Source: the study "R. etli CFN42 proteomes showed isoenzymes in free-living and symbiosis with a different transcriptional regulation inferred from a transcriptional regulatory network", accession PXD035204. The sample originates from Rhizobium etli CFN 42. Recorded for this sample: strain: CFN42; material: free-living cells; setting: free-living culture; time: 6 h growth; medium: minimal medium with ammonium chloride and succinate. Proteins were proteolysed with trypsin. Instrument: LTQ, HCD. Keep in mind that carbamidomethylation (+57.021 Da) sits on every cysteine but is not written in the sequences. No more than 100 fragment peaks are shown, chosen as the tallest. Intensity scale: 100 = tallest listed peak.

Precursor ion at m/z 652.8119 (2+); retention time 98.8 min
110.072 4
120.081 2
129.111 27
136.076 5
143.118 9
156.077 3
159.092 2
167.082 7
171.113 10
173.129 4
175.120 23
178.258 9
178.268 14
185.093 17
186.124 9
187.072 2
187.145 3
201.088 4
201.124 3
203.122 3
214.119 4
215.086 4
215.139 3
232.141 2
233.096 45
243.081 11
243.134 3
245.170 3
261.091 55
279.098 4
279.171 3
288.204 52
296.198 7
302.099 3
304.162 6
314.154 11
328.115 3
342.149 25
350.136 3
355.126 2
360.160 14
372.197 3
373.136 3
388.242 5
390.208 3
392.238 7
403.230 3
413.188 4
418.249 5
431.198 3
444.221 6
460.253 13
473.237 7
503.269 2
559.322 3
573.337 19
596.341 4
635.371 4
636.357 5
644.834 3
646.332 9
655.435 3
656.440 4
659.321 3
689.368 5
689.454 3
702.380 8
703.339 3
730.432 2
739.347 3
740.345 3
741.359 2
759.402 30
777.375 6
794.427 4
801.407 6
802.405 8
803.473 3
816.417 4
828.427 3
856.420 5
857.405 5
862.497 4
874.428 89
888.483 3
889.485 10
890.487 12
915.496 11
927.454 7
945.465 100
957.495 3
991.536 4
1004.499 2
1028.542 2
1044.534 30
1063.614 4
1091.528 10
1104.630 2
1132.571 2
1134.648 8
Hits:
* EMVAN(+0.98)GELGDIR (firm)
Modified residues: deamidation on N5 | Calculated monoisotopic mass: 1303.6078 Da | Precursor error: +1.1 ppm | Share of listed intensity explained: 61% | From protein: Probable oxidoreductase protein (RHE_CH03642, Q2K439) | Neutral mass: 1303.609 Da | Order not fixed by the main ion series: E1-M2
Interpreted peaks:
ion	m/z
y1	175.120
y2	288.204
y3	403.230
y4	460.253
y5	573.337
y6	702.380
y7	759.402
y8	874.428
y9	945.465
y9++	473.237
y10	1044.534
b2	261.091
b3	360.160
b4	431.198
y8-H2O	856.420
y8-NH3	857.405
y9-H2O	927.454
b2-H2O	243.081
b3-H2O	342.149
b4-H2O	413.188
a2	233.096
int VA-CO	143.118
int VA	171.113
int AN(+0.98)	187.072
int EL-CO	215.139
int EL	243.134
int N(+0.98)GE	302.099
int AN(+0.98)GE	373.136